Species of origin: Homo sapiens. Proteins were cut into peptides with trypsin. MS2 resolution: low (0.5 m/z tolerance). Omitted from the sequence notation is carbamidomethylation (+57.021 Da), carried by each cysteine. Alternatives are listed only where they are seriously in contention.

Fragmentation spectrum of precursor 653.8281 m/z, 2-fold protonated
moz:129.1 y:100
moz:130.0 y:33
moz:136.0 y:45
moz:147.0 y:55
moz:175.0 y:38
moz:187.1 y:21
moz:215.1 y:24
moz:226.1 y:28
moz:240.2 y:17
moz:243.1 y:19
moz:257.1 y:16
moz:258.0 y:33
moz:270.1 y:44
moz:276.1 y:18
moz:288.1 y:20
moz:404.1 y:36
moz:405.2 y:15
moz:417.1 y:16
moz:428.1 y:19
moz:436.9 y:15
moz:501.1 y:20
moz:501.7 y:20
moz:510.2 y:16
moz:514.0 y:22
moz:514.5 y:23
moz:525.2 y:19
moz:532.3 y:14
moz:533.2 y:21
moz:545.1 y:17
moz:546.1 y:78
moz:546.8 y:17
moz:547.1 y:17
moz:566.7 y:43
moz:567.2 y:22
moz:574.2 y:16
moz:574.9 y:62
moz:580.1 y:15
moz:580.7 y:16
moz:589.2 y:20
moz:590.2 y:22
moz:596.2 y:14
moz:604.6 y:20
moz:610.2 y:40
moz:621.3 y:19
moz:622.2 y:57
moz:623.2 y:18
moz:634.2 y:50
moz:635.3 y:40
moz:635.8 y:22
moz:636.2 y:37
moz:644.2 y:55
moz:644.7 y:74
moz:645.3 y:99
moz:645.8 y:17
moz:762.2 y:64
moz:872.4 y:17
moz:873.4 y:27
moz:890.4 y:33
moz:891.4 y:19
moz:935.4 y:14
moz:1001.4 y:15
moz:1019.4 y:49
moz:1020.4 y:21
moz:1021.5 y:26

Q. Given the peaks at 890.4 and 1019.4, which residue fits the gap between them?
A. The residue mass of glutamate (E) is 129.0, which matches the gap of 129.0.

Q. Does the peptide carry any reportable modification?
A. No, none to report.

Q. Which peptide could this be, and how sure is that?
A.
1) EGTEASASKGLEK (99%)

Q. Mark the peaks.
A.
129.1: y1-H2O
147.0: y1
187.1: b2
270.1: b3-H2O
276.1: y2
288.1: b3
417.1: b4
510.2: y10++
574.2: y5
644.7: parent-H2O++
872.4: y9-H2O
873.4: y9-NH3
890.4: y9
891.4: y9 M+1
1001.4: y10-H2O
1019.4: y10
1020.4: y10 M+1

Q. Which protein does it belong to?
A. Signal peptide peptidase (HM13, Q8TCT9), residues 362 to 374.

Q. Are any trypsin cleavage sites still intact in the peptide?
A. The count is 1, after K9.

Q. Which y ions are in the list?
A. y1, y2, y5, y9 and y10.